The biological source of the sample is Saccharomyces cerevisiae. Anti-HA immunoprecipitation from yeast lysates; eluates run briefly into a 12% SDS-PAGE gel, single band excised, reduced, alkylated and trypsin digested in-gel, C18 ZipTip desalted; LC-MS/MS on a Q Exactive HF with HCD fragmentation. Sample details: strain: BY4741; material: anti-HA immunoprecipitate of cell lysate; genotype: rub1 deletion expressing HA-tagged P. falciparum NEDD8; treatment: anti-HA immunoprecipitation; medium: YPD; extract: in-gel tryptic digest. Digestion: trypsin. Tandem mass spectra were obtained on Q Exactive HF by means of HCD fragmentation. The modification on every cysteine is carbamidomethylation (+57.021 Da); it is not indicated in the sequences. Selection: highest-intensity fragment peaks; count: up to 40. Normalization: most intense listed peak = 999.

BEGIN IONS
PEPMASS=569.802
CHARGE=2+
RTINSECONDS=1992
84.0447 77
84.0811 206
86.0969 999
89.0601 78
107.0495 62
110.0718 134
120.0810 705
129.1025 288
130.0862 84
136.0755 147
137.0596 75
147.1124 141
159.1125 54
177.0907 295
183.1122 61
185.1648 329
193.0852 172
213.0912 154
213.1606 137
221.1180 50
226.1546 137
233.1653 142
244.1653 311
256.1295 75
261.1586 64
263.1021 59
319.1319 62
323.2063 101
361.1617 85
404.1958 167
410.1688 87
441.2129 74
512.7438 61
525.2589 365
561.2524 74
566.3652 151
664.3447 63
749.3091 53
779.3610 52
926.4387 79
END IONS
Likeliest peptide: VLFDFICPK
Est. probability: 99%
Modifications: only the fixed ones
Chemical formula: C55H83N11O13S
Bond coverage: 6 of 8
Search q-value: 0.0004
Species: Saccharomyces cerevisiae
Order not shown by the fragments: V1-L2, F5-I6
Fragment ions: K-NH3 immonium = 84.0811, L/I immonium = 86.0969, F immonium = 120.0810, y1-H2O = 129.1025, y1-NH3 = 130.0862, y1 = 147.1124, a2 = 185.1648, b2 = 213.1606, y2-H2O = 226.1546, int LF-CO = 233.1653, y2 = 244.1653, int LF = 261.1586, int FD = 263.1021, y3 = 404.1958, int FDF = 410.1688, y5 = 664.3447, y6 = 779.3610, y7 = 926.4387